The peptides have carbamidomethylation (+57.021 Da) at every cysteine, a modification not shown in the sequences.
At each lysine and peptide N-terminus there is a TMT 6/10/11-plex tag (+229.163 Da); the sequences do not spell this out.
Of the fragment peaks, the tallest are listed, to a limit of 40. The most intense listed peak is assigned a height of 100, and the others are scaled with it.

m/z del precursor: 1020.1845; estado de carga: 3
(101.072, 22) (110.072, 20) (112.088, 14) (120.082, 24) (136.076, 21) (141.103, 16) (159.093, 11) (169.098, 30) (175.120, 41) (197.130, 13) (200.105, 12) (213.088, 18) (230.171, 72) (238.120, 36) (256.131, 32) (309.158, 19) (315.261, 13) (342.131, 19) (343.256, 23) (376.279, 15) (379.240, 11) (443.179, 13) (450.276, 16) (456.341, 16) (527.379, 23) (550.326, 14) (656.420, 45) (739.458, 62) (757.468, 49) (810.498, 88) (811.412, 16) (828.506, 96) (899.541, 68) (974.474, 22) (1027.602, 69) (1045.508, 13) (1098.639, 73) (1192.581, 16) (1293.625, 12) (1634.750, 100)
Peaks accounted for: Imm-Q at 101.072; Imm-R-NH3 at 112.088; Imm-F at 120.082; Imm-Y at 136.076; int(AP-CO) at 141.103; int(AP) at 169.098; y(1) at 175.120; int(AQ) at 200.105; int(PD) at 213.088; cleaved tag at 230.171; int(PAS-H2O) at 238.120; int(PAS) at 256.131; a(1) at 315.261; int(PDE) at 342.131; b(1) at 343.256; int(PDET) at 443.179; b(2) at 456.341; b(3) at 527.379; b(4) at 656.420; b(5)-H2O at 739.458; b(5) at 757.468; b(6)-H2O at 810.498; y(7) at 811.412; b(6) at 828.506; b(7) at 899.541; y(8) at 974.474; b(8) at 1027.602; y(9) at 1045.508; b(9) at 1098.639; y(10) at 1192.581; y(11) at 1293.625; y(14) at 1634.750
Likeliest peptide: ILAETAAQAPASAPDETFAYTVTGFMR (0.99)
Modified residues: only the fixed ones
Elemental formula: C134[13C]4H213N32[15N]O43S
Matched intensity: 91%
Bonds covered: 16 of 26
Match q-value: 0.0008
Protein: Large ribosomal RNA subunit accumulation protein YceD (H16_A2572, Q0K8L6)
Residues: 34-60
Species: Cupriavidus necator

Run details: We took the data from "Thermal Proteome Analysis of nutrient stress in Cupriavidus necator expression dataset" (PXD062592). Material from Cupriavidus necator H16 was analysed. Recorded for this sample: strain: H16; material: cells. Protease for the digest: trypsin. Data were collected on Q Exactive. Peaks come from MaxQuant's processed lists, in which most multiply charged fragments are given as 1+.